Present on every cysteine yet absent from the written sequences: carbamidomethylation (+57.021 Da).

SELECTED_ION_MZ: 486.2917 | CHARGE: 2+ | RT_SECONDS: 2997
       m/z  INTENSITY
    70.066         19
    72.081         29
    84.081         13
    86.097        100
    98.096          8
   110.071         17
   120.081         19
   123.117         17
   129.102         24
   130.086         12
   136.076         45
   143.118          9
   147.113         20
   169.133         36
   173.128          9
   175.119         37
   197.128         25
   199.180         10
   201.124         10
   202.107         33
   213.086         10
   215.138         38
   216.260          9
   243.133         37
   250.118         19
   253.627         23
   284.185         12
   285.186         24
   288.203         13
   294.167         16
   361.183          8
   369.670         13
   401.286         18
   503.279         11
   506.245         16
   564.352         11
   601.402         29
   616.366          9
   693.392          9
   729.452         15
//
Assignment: IEIIEGAVK (very high, 99%)
Calculated mass: 970.5699 Da
Precursor error: -1.1 ppm
Backbone bonds with an ion: 4 of 8
Protein match: Transmembrane protein 45B (Tmem45b, Q8VCZ2)
Position in protein: 47-55
Residues the ladder does not order: I1-E2, E5-V8
Identified fragments: imm L/I (86.097), a2 (215.138), b2 (243.133), imm V (72.081), y1-H2O (129.102), y1 (147.113), y7 (729.452), imm K-NH3 (84.081), y1-NH3 (130.086), y5 (503.279), y6 (616.366)

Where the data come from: Sample species: Mus musculus. Sample conditions: strain: C57BL/6; material: jejunum enterocytes. Digestion protease: trypsin. Fragmentation was done with HCD.